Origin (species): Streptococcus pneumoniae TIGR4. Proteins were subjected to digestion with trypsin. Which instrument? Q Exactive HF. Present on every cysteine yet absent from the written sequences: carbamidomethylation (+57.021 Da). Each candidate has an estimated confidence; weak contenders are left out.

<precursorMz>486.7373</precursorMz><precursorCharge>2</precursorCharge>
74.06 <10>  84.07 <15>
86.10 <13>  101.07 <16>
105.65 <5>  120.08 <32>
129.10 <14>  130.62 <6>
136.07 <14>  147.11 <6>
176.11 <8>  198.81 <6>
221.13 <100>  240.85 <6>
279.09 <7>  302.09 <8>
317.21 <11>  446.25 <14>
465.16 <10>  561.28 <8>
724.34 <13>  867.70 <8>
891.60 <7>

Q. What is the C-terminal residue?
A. Lysine, symbol K.

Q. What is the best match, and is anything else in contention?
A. TFYDEGIK (99%)

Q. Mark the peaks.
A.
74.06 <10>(a1)  84.07 <15>(unassigned)
86.10 <13>(imm(L/I))  101.07 <16>(unassigned)
105.65 <5>(unassigned)  120.08 <32>(imm(F))
129.10 <14>(unassigned)  130.62 <6>(unassigned)
136.07 <14>(imm(Y))  147.11 <6>(y1)
176.11 <8>(unassigned)  198.81 <6>(unassigned)
221.13 <100>(a2)  240.85 <6>(unassigned)
279.09 <7>(internal YD)  302.09 <8>(internal DEG)
317.21 <11>(y3)  446.25 <14>(y4)
465.16 <10>(unassigned)  561.28 <8>(y5)
724.34 <13>(y6)  867.70 <8>(unassigned)
891.60 <7>(unassigned)

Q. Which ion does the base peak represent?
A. The peak at m/z 221.13 belongs to a2, i.e. the first 2 residues (TF), charge 1+, minus CO.